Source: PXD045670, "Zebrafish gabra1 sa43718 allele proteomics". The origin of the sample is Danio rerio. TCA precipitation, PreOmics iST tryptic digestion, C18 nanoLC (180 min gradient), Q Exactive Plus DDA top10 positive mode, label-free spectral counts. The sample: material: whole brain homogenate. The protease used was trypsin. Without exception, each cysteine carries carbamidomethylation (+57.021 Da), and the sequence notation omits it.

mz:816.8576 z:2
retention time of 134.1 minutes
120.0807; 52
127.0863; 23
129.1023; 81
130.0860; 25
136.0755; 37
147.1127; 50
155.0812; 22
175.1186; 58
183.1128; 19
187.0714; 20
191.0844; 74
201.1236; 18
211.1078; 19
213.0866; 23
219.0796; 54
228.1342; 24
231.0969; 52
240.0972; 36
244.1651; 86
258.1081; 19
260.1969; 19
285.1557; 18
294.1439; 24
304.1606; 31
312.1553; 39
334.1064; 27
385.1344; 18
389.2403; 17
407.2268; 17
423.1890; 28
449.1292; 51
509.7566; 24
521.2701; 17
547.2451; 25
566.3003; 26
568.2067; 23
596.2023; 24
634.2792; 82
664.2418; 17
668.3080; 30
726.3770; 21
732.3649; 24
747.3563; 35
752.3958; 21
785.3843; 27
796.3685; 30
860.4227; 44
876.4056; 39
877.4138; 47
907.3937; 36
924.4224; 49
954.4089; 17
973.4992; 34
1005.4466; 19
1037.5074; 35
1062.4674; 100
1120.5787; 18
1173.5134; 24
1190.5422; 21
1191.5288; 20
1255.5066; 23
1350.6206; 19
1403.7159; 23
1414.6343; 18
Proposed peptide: M(+15.99)ADDFIQQM(+15.99)NYPK (almost certain, 99%)
Modifications: oxidation on M1 and oxidation on M9; Calculated monoisotopic mass: 1631.6960 Da; Error: +2.9 ppm; Matched intensity: 45%; Bond coverage: 11 of 12; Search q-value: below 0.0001; From protein: Macrophage-capping protein (capgb, A0A8M9PW43); Protein's organism: Danio rerio; Measured neutral mass: 1631.701 Da; Stretches of unproven order: M1-A2
Fragment ions:
| m/z | ion |
|---|---|
| 147.1127 | y1 +K |
| 244.1651 | y2 +P |
| 407.2268 | y3 +Y |
| 521.2701 | y4 +N |
| 668.3080 | y5 +M(+15.99) |
| 796.3685 | y6 +Q |
| 924.4224 | y7 +Q |
| 1037.5074 | y8 +I |
| 1414.6343 | y11 +DDF |
| 219.0796 | b2 +M(+15.99)A |
| 334.1064 | b3 +D |
| 449.1292 | b4 +D |
| 596.2023 | b5 +F |
| 129.1023 | y1-H2O |
| 130.0860 | y1-NH3 |
| 732.3649 | y6-CH4SO |
| 860.4227 | y7-CH4SO |
| 907.3937 | y7-NH3 |
| 1120.5787 | y9-CH4SO |
| 155.0812 | b2-CH4SO |
| 385.1344 | b4-CH4SO |
| 191.0844 | a2 |
| 568.2067 | a5 |
| 120.0807 | immonium F |
| 136.0755 | immonium Y |